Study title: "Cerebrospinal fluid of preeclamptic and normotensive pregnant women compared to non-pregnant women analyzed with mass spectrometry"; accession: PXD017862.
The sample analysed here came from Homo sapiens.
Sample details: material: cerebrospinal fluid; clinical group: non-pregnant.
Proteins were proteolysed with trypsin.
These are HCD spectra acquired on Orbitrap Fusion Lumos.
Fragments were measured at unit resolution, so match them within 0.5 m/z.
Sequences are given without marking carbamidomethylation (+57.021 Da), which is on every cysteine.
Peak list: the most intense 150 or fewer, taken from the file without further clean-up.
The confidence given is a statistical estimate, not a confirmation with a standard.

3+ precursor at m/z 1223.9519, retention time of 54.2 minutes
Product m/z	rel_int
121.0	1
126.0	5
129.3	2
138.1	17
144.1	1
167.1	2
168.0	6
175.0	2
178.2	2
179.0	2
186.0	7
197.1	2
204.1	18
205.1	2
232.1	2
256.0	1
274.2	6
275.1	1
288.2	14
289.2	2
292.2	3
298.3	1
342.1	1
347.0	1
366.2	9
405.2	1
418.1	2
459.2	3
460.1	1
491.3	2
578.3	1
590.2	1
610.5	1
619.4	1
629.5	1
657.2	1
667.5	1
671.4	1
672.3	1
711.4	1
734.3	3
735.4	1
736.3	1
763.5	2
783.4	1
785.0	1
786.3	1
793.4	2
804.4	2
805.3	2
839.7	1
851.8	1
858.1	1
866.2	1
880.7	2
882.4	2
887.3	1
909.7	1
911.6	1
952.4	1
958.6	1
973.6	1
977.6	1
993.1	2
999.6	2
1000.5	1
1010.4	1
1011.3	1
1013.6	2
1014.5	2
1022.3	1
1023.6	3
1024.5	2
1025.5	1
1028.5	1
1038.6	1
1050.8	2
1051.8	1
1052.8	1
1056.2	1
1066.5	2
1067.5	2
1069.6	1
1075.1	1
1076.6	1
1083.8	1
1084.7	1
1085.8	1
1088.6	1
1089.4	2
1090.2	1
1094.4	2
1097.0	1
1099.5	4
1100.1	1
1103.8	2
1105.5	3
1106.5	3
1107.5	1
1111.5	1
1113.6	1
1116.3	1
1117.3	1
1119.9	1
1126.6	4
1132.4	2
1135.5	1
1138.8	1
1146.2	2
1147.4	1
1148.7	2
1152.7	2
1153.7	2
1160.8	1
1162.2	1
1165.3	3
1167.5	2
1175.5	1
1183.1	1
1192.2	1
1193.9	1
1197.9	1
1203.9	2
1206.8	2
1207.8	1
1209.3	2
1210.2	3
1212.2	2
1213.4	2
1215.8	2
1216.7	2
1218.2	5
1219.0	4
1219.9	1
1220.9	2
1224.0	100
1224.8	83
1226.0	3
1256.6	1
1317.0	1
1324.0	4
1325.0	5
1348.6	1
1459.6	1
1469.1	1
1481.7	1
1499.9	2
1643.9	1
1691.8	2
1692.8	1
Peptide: FKETTRPFSNECLGTTRPVVPIDSSDFALDIR selected as M+1
Estimated confidence: fair
Matched peaks: 175.0 (y1) | 288.2 (y2) | 405.2 (b3) | 734.3 (y6) | 735.4 (y6 13C) | 763.5 (b6) | 1013.6 (b17++) | 1023.6 (y9) | 1024.5 (y9 13C) | 1076.6 (b9-H2O) | 1094.4 (b9) | 1324.0 (b23++) | 1348.6 (y12) | 1643.9 (y15) | 1691.8 (b30++)